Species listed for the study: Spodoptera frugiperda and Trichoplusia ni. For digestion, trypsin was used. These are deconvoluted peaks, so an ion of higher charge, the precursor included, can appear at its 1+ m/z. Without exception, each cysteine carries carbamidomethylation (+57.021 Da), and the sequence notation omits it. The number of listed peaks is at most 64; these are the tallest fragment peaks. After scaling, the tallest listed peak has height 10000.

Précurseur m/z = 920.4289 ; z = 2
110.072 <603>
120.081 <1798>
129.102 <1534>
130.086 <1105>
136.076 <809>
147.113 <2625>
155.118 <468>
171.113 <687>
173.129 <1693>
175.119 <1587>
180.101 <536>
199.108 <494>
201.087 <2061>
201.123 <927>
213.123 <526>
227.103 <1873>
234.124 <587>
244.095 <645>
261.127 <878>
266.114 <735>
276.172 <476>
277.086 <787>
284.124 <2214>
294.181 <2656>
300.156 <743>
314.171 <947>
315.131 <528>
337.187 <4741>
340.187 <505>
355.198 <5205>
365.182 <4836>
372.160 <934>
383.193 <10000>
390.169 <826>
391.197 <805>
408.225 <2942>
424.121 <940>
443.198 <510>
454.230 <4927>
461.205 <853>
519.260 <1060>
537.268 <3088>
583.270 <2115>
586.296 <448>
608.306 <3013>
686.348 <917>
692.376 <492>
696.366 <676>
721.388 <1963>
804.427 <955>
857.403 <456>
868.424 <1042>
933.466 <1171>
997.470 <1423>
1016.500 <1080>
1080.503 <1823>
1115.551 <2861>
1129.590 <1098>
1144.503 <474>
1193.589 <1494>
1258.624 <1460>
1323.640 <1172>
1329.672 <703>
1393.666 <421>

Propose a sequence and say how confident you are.
  [Gln->pyro-Glu]-QATVAELM[Oxidation]EM[Oxidation]LAENFK | 99%

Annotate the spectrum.
120.081 [immonium F], 129.102 [y1-H2O], 130.086 [y1-NH3], 147.113 [y1], 171.113 [VA internal], 173.129 [TV-CO internal], 201.087 [AE internal], 201.123 [TV internal], 244.095 [EN internal], 261.127 [LM[Oxidation] internal], 266.114 [b3-H2O], 276.172 [y2-H2O], 277.086 [M[Oxidation]E internal], 284.124 [b3], 294.181 [y2], 300.156 [VAE internal], 314.171 [AEL internal], 315.131 [AEN internal], 355.198 [a4], 365.182 [b4-H2O], 372.160 [ELM[Oxidation]-H2O internal], 383.193 [b4], 390.169 [ELM[Oxidation] internal], 391.197 [y3-NH3], 408.225 [y3], 424.121 [M[Oxidation]EM[Oxidation] internal], 454.230 [b5], 461.205 [AELM[Oxidation] internal], 519.260 [y4-H2O], 537.268 [y4], 583.270 [b6], 608.306 [y5], 721.388 [y6], 804.427 [y7-CH4SO], 868.424 [y7], 933.466 [y8-CH4SO], 997.470 [y8], 1080.503 [y9-CH4SO], 1144.503 [y9], 1193.589 [y10-CH4SO], 1393.666 [y12-CH4SO]

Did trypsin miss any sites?
No, none.

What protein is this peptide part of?
Ubiquitin carboxyl-terminal hydrolase 7 (LOC126912510, A0A9R0F3U9, Spodoptera frugiperda), residues 654 to 669.